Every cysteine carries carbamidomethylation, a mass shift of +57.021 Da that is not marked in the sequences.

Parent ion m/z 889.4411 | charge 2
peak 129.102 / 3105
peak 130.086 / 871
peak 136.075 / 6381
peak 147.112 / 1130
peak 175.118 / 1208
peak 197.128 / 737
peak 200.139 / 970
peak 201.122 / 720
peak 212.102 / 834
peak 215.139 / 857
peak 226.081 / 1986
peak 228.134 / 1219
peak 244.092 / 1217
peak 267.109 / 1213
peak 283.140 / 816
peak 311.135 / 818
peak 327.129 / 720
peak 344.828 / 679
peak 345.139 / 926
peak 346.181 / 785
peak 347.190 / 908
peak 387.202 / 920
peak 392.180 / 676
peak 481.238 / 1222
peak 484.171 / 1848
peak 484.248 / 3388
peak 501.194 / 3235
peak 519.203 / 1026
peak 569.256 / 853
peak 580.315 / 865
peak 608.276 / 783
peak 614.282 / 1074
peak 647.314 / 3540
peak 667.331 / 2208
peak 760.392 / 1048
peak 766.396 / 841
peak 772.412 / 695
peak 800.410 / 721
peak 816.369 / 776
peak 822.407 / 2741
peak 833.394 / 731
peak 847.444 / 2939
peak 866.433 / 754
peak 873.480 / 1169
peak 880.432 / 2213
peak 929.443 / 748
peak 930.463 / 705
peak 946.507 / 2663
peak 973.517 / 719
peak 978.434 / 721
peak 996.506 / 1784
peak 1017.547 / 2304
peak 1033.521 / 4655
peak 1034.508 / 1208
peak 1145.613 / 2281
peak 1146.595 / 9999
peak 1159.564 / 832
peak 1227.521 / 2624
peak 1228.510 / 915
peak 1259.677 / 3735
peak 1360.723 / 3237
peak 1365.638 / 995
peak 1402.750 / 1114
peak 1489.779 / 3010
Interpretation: SSNETILCLLYHEAK (99%)
Modifications: only the fixed ones | Mass error: -2.2 ppm | Matched intensity: 59% | Measured neutral mass: 1776.868 Da | Order taken from the database: S1-N3, E13-A14
Assignments:
mz,ion
129.102,y1-H2O
130.086,y1-NH3
136.075,Imm-Y
147.112,y1
197.128,TI-H2O internal
200.139,y2-H2O
201.122,y2-NH3
215.139,TI internal
226.081,NE-H2O internal
244.092,NE internal
267.109,HE internal
327.129,NET-H2O internal
345.139,NET internal
347.190,y3
387.202,ILC internal
484.248,y4
501.194,b5-H2O
519.203,b5
614.282,b6-H2O
647.314,y5
760.392,y6
873.480,y7
880.432,prec-H2O++
1033.521,y8
1146.595,y9
1259.677,y10
1360.723,y11
1489.779,y12

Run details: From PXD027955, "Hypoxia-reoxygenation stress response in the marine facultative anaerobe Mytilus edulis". In terms of species, the sample is from Mytilus edulis. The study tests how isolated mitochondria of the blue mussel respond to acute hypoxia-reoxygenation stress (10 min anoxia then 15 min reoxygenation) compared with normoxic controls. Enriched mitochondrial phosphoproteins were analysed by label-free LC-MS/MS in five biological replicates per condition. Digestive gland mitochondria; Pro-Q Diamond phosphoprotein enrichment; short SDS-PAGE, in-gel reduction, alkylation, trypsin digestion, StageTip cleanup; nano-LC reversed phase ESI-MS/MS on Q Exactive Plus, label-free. Sample details: material: digestive gland mitochondria; extract: phosphoprotein enrichment; treatment: hypoxia-reoxygenation (10 min anoxia, 15 min reoxygenation). enzyme=trypsin.